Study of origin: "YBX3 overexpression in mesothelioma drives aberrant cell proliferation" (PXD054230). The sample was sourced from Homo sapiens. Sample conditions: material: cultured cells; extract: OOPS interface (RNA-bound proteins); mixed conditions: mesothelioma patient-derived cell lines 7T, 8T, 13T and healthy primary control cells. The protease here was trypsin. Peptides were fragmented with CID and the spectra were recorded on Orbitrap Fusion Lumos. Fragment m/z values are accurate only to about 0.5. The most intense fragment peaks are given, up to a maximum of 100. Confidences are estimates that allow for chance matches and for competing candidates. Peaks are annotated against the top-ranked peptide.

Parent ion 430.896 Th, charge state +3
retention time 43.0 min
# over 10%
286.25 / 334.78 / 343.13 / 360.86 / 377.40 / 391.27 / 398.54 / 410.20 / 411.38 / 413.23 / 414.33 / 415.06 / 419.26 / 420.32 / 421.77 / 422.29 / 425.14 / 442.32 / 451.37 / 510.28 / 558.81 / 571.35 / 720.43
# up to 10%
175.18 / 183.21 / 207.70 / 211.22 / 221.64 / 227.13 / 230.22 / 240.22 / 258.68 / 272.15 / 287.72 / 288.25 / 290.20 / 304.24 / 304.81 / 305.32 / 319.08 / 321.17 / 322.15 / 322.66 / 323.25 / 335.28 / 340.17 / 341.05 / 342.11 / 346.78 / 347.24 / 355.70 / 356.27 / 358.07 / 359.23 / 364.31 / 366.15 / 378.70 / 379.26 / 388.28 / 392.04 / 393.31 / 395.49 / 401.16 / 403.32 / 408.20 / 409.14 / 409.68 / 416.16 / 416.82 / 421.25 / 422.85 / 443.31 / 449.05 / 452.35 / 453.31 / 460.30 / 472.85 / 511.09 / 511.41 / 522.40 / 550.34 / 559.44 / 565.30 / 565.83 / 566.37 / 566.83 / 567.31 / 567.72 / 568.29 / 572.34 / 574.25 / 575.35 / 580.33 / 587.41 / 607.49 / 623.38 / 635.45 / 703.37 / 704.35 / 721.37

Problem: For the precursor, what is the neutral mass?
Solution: It comes to 1289.666 Da, via (m/z − 1.00728) × 3.

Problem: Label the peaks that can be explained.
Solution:
175.18,y1
286.25,b2++
290.20,y2
334.78,b3++
360.86,y6++
391.27,b4++
442.32,b1
443.31,b1 M+1
510.28,y4
511.09,y4 M+1
558.81,b7++
571.35,b2
572.34,b2 M+1
623.38,y5
720.43,y6
721.37,y6 M+1

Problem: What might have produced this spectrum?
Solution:
#1 [+304.2071]-HEPIGYDR | very strong

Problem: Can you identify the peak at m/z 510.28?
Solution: The ion observed at m/z 510.28 is y4. It represents the last 4 residues (GYDR), charge 1+.

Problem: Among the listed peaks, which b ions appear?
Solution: b1, b2, b3, b4 and b7.

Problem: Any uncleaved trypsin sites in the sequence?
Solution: Missed sites: 0.

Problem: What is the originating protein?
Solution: Nucleosome-remodeling factor subunit BPTF (BPTF, Q12830), residues 458 to 465.